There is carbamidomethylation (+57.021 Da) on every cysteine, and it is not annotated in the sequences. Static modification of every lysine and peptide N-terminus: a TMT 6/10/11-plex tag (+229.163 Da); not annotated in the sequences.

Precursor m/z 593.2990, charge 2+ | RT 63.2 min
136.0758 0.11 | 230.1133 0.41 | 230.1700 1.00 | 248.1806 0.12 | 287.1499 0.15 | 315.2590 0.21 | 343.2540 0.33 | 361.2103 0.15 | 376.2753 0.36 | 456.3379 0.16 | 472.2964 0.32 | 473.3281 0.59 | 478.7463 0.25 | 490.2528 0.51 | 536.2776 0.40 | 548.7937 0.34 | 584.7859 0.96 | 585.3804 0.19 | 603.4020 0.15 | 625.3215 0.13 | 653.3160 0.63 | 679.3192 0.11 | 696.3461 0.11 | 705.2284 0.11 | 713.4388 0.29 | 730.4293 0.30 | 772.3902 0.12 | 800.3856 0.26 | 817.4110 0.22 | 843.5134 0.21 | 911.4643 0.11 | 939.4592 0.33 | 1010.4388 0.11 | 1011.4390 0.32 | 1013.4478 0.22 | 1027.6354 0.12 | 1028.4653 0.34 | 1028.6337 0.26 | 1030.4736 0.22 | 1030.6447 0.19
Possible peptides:
  MEYFRPN - 0.95
Formula: C51[13C]4H81N12[15N]O14S
Calculated mass: 1184.5851 Da
Error: -1.4 ppm
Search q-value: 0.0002
From protein: Mitochondrial amidoxime reducing component 2 (Mtarc2, Q922Q1)
Residues: 235-241
Organism: Mus musculus
Observed mass: 1184.583 Da
Termini: one end was not made by the enzyme
Assignments: 136.0758 [imm(Y)], 230.1133 [y2], 230.1700 [intact tag], 361.2103 [b1], 478.7463 [b5 2+], 490.2528 [b2], 584.7859 [precursor-NH3 2+], 625.3215 [a3], 653.3160 [b3], 679.3192 [y5-NH3], 696.3461 [y5], 772.3902 [a4], 800.3856 [b4], 939.4592 [b5-NH3]

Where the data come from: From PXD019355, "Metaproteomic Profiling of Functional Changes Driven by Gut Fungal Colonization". Organism(s): Mus musculus. Digested with trypsin. Spectra were acquired by HCD fragmentation; the instrument was Orbitrap Fusion Lumos.